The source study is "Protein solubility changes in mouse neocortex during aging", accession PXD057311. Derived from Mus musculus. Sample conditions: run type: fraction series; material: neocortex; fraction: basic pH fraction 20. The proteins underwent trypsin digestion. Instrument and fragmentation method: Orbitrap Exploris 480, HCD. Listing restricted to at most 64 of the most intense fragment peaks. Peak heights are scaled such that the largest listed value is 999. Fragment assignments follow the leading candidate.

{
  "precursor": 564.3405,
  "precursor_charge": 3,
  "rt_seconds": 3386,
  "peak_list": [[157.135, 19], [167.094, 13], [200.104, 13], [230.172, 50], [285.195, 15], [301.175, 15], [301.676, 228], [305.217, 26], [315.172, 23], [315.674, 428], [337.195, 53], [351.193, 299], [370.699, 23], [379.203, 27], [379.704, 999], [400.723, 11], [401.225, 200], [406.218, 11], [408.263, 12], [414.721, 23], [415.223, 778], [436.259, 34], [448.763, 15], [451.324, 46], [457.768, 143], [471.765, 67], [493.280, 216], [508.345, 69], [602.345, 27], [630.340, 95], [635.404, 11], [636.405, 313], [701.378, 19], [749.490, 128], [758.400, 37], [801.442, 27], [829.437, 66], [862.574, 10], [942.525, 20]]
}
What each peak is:
200.104: AGA internal
305.217: tag ion
315.674: b3^2
351.193: b4^2
370.699: b5-H2O^2
379.704: b5^2
406.218: b6-H2O^2
408.263: a1
415.223: b6^2
436.259: b1
451.324: y1
471.765: b7^2
493.280: b2
508.345: y2
602.345: a3
630.340: b3
636.405: y4
701.378: b4
749.490: y5
758.400: b5
801.442: a6
829.437: b6
862.574: y6
942.525: b7
Sequence: [TMTpro]-MGHAGAIIAGGK[TMTpro]
Estimated confidence: near certain
Other contenders: none found
Mods: a TMTpro tag on the N-terminus and a TMTpro tag on K12
Formula: C62[13C]14H129N17[15N]4O19S
Precursor error: +8.9 ppm
Cleavages seen: 10 of 11
Source protein: Succinate--CoA ligase [ADP/GDP-forming] subunit alpha, mitochondrial (Suclg1, Q9WUM5)
Taxon: Mus musculus
Observed mass: 1690.000 Da
Order not shown by the fragments: A9-G10